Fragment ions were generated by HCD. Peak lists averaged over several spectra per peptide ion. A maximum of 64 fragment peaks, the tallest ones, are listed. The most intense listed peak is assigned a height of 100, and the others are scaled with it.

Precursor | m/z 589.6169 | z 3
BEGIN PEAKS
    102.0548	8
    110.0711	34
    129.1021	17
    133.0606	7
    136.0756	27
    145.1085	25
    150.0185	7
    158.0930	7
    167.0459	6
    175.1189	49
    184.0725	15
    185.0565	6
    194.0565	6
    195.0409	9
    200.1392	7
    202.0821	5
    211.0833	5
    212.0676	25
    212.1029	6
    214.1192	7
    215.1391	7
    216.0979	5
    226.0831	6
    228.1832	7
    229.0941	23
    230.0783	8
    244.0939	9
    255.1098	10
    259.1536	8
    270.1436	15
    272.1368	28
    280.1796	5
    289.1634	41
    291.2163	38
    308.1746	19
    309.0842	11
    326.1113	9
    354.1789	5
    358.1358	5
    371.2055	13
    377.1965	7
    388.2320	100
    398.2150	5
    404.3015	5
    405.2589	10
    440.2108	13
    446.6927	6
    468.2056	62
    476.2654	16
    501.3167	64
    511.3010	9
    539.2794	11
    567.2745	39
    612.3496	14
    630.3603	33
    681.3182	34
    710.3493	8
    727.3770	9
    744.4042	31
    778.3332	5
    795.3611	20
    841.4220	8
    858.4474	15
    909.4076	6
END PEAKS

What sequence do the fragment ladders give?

The precursor at m/z 589.6169, charge 3+, has a neutral mass of 1765.829 Da.

From the C-terminus, the y series, with water plus one proton (19.018) as its origin:
y1 175.1189: +156.1011 = R
y2 289.1634: +114.0445 = N
y3 388.2320: +99.0686 = V
y4 501.3167: +113.0847 = L/I
y5 630.3603: +129.0436 = E
y6 744.4042: +114.0439 = N
y7 858.4474: +114.0432 = N
From the last y ion to the whole peptide (MH+): 908.39 = an unassigned stretch

b ladder as read from the N-terminus, with a proton (1.007) as the base:
b1 308.1746: +307.1673 = Y with the terminal +144.10
b(n) 468.2056: +160.0310 = perhaps C + G (order unknown)
b(n) 567.2745: +99.0689 = V
b(n) 681.3182: +114.0437 = N
b(n) 795.3611: +114.0429 = N
b(n) 909.4076: +114.0465 = N

What the steps support is (+144.10)-Y[160.0310]VNNNNNELVNR; they leave the rest open. L = Leu or Ile.

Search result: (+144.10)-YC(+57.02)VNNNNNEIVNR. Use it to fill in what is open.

160.0310 Da is C(+57.02), whose residues add up to 160.031.
Whole peptide: calculated 1765.829 Da, measured 1765.829.

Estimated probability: 0.99
Matched peaks:
mz,ion
102.05,immonium E
136.08,immonium Y
145.11,cleaved tag
158.09,y1-NH3
175.12,y1
214.12,int(VN)
216.10,int(NE-CO)
226.08,int(NE-H2O)
229.09,int(NN)
244.09,int(NE)
272.14,y2-NH3
280.18,a1
289.16,y2
308.17,b1
358.14,int(NNE)
371.21,y3-NH3
388.23,y3
440.21,a2
468.21,b2
501.32,y4
539.28,a3
567.27,b3
612.35,y5-H2O
630.36,y5
681.32,b4
727.38,y6-NH3
744.40,y6
778.33,b5-NH3
795.36,b5
841.42,y7-NH3
858.45,y7
909.41,b6